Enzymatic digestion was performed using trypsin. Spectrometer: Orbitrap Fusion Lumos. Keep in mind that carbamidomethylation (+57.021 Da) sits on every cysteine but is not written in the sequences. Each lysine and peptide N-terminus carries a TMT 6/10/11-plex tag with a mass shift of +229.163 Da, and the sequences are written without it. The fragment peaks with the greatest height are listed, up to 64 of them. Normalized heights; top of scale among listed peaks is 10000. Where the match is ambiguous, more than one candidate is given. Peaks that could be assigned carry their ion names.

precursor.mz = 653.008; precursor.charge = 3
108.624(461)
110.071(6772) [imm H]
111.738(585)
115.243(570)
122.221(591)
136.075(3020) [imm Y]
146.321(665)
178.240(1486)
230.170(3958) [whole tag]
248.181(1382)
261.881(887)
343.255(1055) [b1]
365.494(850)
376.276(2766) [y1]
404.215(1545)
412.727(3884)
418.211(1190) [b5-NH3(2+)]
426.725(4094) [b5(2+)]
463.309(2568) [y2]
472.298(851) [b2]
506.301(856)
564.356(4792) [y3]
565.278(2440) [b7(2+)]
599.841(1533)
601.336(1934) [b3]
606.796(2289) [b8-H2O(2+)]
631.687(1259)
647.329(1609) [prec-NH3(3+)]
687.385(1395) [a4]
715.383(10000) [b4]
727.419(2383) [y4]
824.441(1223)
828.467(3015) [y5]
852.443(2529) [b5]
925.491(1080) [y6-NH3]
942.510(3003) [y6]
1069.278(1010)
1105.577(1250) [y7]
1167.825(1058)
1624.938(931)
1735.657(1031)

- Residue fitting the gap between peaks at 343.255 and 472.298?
  Observed difference: 129.043. Matching residue: glutamate (E). Residue mass: 129.043.

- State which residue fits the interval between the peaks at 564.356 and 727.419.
  The residue matching the gap of 163.063 is tyrosine (Y), residue mass 163.063.

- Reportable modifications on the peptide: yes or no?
  Negative.

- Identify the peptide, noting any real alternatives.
  - LEENHYNTYTSK [0.99]